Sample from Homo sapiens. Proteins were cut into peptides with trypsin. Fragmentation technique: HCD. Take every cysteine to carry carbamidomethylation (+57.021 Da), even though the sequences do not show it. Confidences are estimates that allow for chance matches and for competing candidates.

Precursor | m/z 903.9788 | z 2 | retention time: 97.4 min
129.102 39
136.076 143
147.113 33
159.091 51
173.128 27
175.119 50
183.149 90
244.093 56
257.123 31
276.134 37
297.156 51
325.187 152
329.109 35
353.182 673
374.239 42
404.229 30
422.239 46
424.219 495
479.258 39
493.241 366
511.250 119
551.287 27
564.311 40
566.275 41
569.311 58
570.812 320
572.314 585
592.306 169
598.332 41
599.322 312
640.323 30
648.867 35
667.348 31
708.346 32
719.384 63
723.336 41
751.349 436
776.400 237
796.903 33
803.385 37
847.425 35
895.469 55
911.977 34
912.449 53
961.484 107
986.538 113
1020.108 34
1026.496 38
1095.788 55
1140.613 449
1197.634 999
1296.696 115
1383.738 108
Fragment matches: y1 (175.119), y3 (404.229), y5 (572.314), y6 (719.384), y7 (776.400), y9 (986.538), y11 (1140.613), y11^2+ (570.812), y12 (1197.634), y12^2+ (599.322), y13 (1296.696), y14 (1383.738), b4 (353.182), b5 (424.219), b6 (511.250), b8 (667.348), b6-H2O (493.241), b7-H2O (592.306), a4 (325.187), p-NH3^2+ (895.469), internal PGPLG (422.239), internal PGPLGF (569.311)
Suggested sequence: [Gln->pyro-Glu]-QLGAASVGPGPLGFPATQR, near certain
Modifications: cyclisation to pyroglutamate on the N-terminus
Molecular formula: C81H127N23O24
Theoretical neutral mass: 1805.9424 Da
Matched intensity: 75%
Bonds covered: 11 of 18